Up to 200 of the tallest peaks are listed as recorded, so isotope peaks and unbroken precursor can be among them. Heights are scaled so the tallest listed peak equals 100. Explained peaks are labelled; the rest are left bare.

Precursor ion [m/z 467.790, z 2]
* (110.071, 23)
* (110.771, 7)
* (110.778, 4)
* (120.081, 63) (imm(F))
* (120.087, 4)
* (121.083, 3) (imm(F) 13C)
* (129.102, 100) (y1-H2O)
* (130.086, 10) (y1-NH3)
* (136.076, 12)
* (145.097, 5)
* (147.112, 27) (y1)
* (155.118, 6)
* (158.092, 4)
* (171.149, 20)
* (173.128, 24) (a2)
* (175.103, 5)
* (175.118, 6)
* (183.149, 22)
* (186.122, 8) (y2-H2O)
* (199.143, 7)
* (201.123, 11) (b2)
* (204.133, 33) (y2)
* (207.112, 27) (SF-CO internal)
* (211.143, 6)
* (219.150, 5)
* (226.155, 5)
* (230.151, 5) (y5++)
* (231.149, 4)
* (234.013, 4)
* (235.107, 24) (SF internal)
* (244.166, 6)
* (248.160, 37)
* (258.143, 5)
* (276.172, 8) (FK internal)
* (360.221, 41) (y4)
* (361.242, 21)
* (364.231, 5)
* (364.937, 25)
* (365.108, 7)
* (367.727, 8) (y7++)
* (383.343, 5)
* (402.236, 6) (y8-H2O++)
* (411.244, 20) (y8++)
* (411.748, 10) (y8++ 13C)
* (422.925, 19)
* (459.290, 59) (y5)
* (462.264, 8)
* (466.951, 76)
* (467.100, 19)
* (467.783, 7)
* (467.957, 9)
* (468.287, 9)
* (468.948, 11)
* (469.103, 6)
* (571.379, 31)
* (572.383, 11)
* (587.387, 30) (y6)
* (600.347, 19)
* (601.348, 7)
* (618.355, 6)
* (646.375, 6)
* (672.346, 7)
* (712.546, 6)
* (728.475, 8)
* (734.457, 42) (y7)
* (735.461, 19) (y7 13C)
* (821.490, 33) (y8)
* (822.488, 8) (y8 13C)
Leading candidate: LSFKVGVGK
ID confidence: near certain, 99%
Runners-up: n/a
Mods: none | Monoisotopic mass: 933.5648 Da | From protein: Peptidyl-prolyl cis-trans isomerase FKBP3 (FKBP3, Q00688) | Protein positions: 162-170 | Observed mass: 933.565 Da

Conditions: The sample is from Homo sapiens. The data were collected using HCD fragmentation.